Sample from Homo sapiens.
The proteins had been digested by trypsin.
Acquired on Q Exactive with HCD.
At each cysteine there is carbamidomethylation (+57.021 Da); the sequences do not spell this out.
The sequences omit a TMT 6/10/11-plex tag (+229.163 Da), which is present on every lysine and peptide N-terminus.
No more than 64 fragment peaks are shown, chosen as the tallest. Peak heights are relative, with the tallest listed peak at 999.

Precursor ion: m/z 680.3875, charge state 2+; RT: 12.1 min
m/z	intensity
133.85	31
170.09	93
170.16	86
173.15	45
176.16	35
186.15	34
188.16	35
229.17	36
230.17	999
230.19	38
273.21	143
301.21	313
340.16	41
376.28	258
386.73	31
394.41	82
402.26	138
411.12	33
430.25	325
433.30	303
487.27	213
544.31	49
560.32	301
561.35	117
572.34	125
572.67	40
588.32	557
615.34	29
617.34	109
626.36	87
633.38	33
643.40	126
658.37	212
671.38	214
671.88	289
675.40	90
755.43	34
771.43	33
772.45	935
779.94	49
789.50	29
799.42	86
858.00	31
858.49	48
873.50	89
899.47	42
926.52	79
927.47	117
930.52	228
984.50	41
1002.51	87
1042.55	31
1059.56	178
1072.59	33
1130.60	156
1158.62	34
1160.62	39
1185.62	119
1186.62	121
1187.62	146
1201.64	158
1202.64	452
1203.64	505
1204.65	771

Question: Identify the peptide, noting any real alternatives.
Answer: AEGTPNQGK, probability 99%

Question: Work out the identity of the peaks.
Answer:
230.17,whole tag
273.21,a(1)
301.21,b(1)
340.16,int. PNQ
376.28,y(1)
386.73,y(5)^2
402.26,a(2)
430.25,b(2)
433.30,y(2)
487.27,b(3)
560.32,a(4)
561.35,y(3)
588.32,b(4)
658.37,y(4)-NH3
671.38,prec-H2O^2
671.88,prec-NH3^2
675.40,y(4)
755.43,y(5)-NH3
772.45,y(5)
799.42,b(6)
873.50,y(6)
899.47,a(7)
927.47,b(7)
930.52,y(7)
984.50,b(8)
1042.55,y(8)-NH3
1059.56,y(8)

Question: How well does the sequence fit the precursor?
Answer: The computed m/z is 680.3853; the error is therefore +3.3 ppm.

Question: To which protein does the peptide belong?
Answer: Ribosome-binding protein 1 (RRBP1, Q9P2E9), residues 222 to 230.

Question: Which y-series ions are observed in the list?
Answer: y1, y2, y3, y4, y5, y6, y7 and y8.

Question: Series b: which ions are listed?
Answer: b1, b2, b3, b4, b6, b7 and b8.